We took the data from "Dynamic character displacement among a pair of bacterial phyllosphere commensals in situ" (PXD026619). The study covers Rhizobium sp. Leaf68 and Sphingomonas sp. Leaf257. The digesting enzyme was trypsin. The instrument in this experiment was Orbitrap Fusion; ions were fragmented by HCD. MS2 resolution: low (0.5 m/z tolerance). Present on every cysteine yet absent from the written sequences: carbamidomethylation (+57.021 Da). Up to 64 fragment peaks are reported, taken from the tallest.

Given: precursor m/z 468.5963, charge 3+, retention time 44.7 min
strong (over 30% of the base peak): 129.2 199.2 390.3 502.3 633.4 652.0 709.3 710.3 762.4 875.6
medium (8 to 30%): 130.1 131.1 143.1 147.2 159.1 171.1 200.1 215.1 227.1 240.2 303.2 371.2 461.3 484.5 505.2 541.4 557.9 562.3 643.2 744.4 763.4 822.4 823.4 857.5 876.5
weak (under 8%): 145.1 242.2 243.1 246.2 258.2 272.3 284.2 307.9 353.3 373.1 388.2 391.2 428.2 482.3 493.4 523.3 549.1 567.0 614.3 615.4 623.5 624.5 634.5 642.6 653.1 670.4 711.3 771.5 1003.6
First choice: TGLEKLEATASGVK, probability 0.99
Mods: none; Calculated mass: 1402.7668 Da; Error: +0.2 ppm; Explained intensity: 53%; Backbone bonds with an ion: 13 of 13; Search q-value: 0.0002; Observed mass: 1402.767 Da; Order not fixed by the main ion series: none
What each peak is:
129.2  y1-H2O
131.1  a2
147.2  y1
159.1  b2
246.2  y2
272.3  b3
303.2  y3
390.3  y4
391.2  y4 M+1
461.3  y5
493.4  y10-H2O 2+
502.3  y10 2+
557.9  y11-H2O 2+
562.3  y6
567.0  y11 2+
623.5  y12 2+
633.4  y7
634.5  y7 M+1
652.0  y13 2+
744.4  y8-H2O
762.4  y8
763.4  y8 M+1
771.5  b7
857.5  y9-H2O
875.6  y9
876.5  y9 M+1
1003.6  y10